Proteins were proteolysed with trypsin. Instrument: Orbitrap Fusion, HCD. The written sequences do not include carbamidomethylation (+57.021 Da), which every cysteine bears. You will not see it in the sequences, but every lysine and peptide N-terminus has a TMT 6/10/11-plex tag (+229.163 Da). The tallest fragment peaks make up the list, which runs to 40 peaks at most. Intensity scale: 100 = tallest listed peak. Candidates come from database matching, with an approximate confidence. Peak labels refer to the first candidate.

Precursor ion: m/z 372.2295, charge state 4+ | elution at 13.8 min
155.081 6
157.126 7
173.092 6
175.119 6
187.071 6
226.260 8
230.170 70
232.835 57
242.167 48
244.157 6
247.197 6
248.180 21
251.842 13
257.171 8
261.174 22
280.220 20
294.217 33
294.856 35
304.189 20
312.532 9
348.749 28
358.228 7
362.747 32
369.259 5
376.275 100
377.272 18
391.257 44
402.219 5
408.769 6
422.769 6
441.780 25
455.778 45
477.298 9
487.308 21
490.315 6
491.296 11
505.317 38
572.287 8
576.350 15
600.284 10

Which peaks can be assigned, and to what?
int(GE) = 187.071, intact tag = 230.170, b2^3+ = 242.167, y2-H2O^2+ = 244.157, b3^3+ = 261.174, b1^2+ = 294.217, b4^3+ = 304.189, b2^2+ = 362.747, y1 = 376.275, b3^2+ = 391.257, b4^2+ = 455.778, y2-H2O = 487.308, b5^2+ = 491.296, y2 = 505.317, y3 = 576.350

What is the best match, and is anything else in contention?
1. KHGEAEK: very strong

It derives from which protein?
Zinc finger CCCH domain-containing protein 15 (ZC3H15, Q8WU90), residues 165 to 171.